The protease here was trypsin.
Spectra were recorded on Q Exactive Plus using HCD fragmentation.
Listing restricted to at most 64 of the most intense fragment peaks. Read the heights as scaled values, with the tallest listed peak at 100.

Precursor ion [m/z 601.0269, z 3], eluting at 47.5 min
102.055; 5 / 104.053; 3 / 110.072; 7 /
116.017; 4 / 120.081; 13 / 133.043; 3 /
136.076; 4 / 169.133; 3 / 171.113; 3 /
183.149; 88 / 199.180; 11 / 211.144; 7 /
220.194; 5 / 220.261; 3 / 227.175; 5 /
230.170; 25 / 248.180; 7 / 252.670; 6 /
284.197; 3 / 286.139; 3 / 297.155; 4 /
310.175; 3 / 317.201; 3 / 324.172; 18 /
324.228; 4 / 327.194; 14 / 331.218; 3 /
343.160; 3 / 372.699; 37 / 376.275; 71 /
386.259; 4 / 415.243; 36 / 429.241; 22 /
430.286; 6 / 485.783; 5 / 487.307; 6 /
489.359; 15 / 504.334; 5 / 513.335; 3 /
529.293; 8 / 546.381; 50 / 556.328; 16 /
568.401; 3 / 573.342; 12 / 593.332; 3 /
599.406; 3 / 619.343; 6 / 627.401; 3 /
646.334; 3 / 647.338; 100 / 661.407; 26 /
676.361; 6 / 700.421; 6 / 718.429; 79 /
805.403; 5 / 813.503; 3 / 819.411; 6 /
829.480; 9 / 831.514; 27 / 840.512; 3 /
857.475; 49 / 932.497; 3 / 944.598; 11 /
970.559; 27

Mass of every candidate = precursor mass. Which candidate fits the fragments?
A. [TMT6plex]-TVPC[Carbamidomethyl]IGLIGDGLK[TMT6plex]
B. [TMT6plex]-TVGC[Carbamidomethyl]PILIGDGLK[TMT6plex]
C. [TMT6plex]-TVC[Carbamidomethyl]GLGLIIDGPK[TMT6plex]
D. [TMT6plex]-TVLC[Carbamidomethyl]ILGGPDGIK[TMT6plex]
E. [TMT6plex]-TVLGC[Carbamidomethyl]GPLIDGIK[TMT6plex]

Option: B; peptide: [TMT6plex]-TVGC[Carbamidomethyl]PILIGDGLK[TMT6plex]. Matching the b and y ions to the spectrum gives 11 for A, 13 for B, 4 for C, 6 for D and 6 for E.

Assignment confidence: 0.99
Annotated peaks:
- Imm-C(cam), 133.04
- int. IG, 171.11
- int. PI-CO, 183.15
- int. IL-CO, 199.18
- int. PI, 211.14
- int. IL, 227.18
- cleaved tag, 230.17
- int. LIG, 284.20
- int. IGD, 286.14
- int. PIL, 324.23
- b1, 331.22
- int. IGDG, 343.16
- y1, 376.28
- b2, 430.29
- b3, 487.31
- y2, 489.36
- y3, 546.38
- a4, 619.34
- b4, 647.34
- y4, 661.41
- y5-H2O, 700.42
- y5, 718.43
- y6-H2O, 813.50
- a6, 829.48
- y6, 831.51
- b6, 857.48
- y7, 944.60
- b7, 970.56